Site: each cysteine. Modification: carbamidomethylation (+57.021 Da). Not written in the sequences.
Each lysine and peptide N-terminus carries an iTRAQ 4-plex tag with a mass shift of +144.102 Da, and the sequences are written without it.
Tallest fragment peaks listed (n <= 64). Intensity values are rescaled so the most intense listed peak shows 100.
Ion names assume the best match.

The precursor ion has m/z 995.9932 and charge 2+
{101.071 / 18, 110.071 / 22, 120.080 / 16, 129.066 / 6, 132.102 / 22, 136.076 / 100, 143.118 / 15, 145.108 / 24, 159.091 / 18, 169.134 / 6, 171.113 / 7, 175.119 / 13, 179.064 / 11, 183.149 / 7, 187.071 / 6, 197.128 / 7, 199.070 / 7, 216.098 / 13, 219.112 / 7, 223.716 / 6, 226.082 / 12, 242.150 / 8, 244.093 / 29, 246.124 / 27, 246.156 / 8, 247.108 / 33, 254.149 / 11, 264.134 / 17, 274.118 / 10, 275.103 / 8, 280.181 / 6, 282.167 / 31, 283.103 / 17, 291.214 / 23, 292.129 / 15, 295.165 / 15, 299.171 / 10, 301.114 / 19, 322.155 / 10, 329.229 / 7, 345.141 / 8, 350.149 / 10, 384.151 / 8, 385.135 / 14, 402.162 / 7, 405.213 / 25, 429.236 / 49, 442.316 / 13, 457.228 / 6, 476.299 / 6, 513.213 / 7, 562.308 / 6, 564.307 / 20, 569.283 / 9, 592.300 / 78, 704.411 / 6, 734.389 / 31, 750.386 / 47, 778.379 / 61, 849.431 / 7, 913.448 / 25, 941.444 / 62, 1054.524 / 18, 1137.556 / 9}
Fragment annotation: y1 +L = 132.102 | y2 +Y = 295.165 | b1 +H = 282.167 | b2 +F = 429.236 | b3 +Y = 592.300 | b4 +W = 778.379 | b5 +Y = 941.444 | b6 +L = 1054.524 | y3-H2O = 405.213 | b7-H2O = 1137.556 | b7-H2O^2 = 569.283 | a3 = 564.307 | a4 = 750.386 | a5 = 913.448 | int. GI-CO = 143.118 | int. GI = 171.113 | int. EG = 187.071 | int. TN = 216.098 | int. NE-H2O = 226.082 | int. IQ = 242.150 | int. NE = 244.093 | int. QY-CO = 264.134 | int. NEG-H2O = 283.103 | int. QY = 292.129 | int. GIQ = 299.171 | int. NEG = 301.114 | int. YW-CO = 322.155 | int. TNE = 345.141 | int. YW = 350.149 | int. TNEG = 402.162 | int. YWY = 513.213 | Imm-Q = 101.071 | Imm-H = 110.071 | Imm-F = 120.080 | Imm-Y = 136.076 | Imm-W = 159.091 | tag ion = 145.108
Hits: {"HFYWYLTNEGIQYL": "near certain, 99%"}
Theoretical neutral mass: 1989.9747 Da
Error: -1.4 ppm
Cleavages seen: 8 of 13
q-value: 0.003
Stretches of unproven order: T7-Q12

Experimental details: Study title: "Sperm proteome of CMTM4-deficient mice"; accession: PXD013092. The sample was prepared from Mus musculus. Sample conditions: material: sperm; itraq mix: Cmtm4 knockout and wild type. Cleavage enzyme: trypsin. These spectra were measured on Q Exactive.